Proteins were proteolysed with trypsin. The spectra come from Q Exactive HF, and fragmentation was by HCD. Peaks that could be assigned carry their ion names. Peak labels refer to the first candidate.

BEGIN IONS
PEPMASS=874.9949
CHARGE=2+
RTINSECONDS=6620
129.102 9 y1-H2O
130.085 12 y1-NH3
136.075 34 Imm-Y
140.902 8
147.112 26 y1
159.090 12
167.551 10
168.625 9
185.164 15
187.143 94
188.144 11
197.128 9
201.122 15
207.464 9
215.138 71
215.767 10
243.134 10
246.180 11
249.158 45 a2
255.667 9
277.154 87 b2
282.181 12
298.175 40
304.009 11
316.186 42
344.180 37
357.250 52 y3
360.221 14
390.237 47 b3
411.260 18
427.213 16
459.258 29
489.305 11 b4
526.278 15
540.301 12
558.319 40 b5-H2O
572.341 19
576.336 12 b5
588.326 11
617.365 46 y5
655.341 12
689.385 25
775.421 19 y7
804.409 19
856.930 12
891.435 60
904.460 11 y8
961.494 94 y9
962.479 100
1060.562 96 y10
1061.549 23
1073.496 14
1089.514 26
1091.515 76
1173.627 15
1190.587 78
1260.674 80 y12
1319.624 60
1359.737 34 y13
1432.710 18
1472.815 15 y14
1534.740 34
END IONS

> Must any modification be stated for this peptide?
No, none.

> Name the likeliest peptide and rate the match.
{"IYLVSIVGESAPYPLK": "confident"}